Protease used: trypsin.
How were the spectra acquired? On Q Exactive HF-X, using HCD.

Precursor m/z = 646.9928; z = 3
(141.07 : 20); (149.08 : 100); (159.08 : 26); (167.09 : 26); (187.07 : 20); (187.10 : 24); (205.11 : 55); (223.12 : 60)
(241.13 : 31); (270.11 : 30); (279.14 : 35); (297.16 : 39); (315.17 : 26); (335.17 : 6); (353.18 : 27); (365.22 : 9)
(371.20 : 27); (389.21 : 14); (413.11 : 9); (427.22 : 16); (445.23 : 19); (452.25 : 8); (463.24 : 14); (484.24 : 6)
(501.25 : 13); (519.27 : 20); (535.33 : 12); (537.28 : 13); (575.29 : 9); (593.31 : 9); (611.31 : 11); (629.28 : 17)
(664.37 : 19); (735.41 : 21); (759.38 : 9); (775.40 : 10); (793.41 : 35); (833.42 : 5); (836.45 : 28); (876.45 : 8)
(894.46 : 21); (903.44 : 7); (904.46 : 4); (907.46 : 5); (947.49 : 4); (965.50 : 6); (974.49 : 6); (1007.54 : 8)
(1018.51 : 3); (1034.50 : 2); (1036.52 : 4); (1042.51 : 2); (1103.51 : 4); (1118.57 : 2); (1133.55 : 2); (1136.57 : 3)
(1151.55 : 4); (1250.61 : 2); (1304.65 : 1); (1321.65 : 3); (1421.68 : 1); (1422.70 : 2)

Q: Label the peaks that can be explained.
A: y3+ (365.22), y4+ (535.33), y5+ (664.37), y6+ (735.41), y7+ (836.45), y8+ (965.50), y9+ (1036.52), y10+ (1151.55), y11+ (1250.61), y12+ (1321.65), b2+ (187.07), b9+ (903.44), b10+ (974.49), b11+ (1103.51), y8-H2O+ (947.49), y9-H2O+ (1018.51), y10-H2O+ (1133.55), y12-NH3+ (1304.65), b3-H2O+ (270.11), a2+ (159.08), internal AEK[+42.0106]-H2O (353.18), internal AEK[+42.0106] (371.20)

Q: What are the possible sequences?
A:
1. GETTTKAVDAETAEK[+42.0106]AFK: 90%

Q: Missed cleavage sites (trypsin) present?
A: 1, on the C-terminal side of K6.

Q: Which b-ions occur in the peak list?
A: b2, b9, b10 and b11.

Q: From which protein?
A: Immunoglobulin G-binding protein G (spg, P06654, Streptococcus sp.), residues 310 to 327.

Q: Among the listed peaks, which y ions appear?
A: y3, y4, y5, y6, y7, y8, y9, y10, y11 and y12.